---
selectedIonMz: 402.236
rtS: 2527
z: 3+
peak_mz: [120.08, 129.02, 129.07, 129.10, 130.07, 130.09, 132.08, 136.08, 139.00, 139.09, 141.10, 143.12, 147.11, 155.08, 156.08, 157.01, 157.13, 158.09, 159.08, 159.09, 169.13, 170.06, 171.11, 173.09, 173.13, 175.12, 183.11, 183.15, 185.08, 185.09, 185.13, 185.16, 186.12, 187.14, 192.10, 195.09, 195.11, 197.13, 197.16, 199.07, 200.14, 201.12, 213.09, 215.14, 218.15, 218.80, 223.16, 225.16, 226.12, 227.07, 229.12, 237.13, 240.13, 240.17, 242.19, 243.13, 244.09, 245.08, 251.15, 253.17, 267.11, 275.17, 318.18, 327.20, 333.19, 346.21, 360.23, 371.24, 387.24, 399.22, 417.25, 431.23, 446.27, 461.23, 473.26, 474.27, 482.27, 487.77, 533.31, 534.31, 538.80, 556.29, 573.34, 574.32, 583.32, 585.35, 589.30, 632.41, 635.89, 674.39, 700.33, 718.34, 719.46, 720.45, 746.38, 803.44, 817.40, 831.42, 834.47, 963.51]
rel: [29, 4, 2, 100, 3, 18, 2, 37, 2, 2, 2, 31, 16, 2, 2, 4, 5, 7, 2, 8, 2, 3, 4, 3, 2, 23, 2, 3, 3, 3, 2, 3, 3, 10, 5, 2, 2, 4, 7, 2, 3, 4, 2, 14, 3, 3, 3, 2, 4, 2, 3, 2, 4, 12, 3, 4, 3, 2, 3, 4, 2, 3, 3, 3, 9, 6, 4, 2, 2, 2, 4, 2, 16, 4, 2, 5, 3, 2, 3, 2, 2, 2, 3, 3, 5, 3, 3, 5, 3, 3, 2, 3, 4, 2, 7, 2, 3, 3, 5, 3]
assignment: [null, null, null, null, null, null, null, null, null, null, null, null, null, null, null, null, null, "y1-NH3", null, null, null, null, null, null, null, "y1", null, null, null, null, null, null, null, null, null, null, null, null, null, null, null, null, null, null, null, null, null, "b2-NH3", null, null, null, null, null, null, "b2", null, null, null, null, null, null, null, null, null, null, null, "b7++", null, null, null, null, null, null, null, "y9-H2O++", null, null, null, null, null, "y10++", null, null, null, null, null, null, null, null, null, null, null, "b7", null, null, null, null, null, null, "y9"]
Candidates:
#1 KLAHLVGSHSR [0.35]
#2 EKLKSSSLNAK [0.10]
The evidence is split between these peptides.
Precursor neutral mass: 1203.686 Da

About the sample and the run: Enzyme used for proteolysis: trypsin. Spectra from Q Exactive, fragmentation method HCD.